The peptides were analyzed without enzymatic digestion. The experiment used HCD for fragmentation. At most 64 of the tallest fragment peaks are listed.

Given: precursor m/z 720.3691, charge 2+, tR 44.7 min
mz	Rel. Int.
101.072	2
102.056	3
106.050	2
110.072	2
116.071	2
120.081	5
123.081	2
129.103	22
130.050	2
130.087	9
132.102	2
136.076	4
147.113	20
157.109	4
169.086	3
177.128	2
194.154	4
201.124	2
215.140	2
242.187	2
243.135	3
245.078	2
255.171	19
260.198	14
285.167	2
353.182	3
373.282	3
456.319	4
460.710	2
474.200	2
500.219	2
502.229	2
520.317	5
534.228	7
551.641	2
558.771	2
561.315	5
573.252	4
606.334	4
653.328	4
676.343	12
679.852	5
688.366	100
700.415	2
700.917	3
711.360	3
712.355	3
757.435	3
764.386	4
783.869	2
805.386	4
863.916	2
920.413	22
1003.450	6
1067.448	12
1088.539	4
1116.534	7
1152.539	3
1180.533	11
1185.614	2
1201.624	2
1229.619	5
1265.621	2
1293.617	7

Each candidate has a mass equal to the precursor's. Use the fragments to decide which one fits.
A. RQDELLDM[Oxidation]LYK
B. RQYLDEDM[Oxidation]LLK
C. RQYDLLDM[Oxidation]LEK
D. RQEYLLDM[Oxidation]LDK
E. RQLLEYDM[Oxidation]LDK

Selected: B, RQYLDEDM[Oxidation]LLK. Count of matched b and y ions: 3 for A, 15 for B, 5 for C, 3 for D and 3 for E.

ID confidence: 0.99
Peaks accounted for: y1 147.113, y2 260.198, y3 373.282, y4 520.317, y6 764.386, b2 285.167, b4 561.315, b5 676.343, b6 805.386, b7 920.413, b7^2 460.710, b8 1067.448, b8^2 534.228, b9 1180.533, b10 1293.617, y1-H2O 129.103, y1-NH3 130.087, y2-H2O 242.187, y4-CH4SO 456.319, y10-H2O 1265.621, b8-CH4SO 1003.450, b9-CH4SO 1116.534, b10-CH4SO 1229.619, a9 1152.539, parent-CH4SO^2 688.366, parent-H2O^2 711.360, imm. Q 101.072, imm. E 102.056, imm. Y 136.076